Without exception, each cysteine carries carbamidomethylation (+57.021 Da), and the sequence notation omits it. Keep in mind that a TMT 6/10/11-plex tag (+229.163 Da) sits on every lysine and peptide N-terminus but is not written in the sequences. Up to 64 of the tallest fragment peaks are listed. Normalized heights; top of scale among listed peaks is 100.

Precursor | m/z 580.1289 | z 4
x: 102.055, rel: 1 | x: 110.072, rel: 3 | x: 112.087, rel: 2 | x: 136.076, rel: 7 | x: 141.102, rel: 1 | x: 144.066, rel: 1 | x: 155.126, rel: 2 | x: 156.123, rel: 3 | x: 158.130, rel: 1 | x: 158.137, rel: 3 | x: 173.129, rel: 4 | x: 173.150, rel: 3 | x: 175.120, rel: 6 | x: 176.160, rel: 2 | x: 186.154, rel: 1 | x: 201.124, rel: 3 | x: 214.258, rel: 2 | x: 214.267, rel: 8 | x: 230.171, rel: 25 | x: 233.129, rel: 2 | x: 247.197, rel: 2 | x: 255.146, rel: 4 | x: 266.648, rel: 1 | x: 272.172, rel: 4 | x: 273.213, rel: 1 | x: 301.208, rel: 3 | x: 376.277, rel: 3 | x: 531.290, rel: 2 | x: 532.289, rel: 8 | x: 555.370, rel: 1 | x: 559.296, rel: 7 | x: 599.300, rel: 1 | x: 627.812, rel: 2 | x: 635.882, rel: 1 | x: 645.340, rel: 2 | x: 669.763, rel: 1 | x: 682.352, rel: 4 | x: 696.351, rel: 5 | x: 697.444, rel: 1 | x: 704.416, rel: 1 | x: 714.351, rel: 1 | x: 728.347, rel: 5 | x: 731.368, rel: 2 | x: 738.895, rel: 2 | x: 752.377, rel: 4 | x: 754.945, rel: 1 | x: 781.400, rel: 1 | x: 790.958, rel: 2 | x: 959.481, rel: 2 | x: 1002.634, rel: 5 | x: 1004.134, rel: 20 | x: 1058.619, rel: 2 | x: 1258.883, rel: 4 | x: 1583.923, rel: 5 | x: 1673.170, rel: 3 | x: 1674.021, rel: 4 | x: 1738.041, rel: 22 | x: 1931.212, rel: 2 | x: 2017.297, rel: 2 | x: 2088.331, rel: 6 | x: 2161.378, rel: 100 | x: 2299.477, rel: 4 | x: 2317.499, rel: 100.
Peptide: AASGEGKPKAKK
Probability: 0.90
Also possible: none found
Chemical formula: C90[13C]20H190N21[15N]5O26
Calculated mass: 2316.4867 Da
Mass error: -0.1 ppm
Matched intensity: 33%
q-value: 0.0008
Protein: Histone H1.3 (H1-3, P16402)
Location: 112-123
Species: Homo sapiens
Observed mass: 2316.486 Da
Order not fixed by the main ion series: A2-E5, G6-K7, P8-K11
Interpreted peaks: {"102.055": "Imm-E", "230.171": "cleaved tag", "273.213": "a1", "301.208": "b1", "376.277": "y1", "645.340": "b5", "1258.883": "y5", "1673.170": "y7", "2017.297": "y11", "2317.499": "parent"}

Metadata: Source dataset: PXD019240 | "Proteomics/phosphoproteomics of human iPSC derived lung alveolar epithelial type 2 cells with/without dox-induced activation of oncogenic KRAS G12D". The sample was taken from Homo sapiens. Sample conditions: strain: iPSC line with NKX2-1 GFP and SFTPC tdTomato reporters; material: iPSC-derived alveolar epithelial type 2 cells; genotype: doxycycline-inducible KRAS G12D in AAVS1; extract: whole proteome; tmt mix: doxycycline vs vehicle. Proteolysis was carried out with trypsin. Instrument of acquisition: Q Exactive HF-X. Fragments with a clear isotope pattern were recalculated as singly charged ions.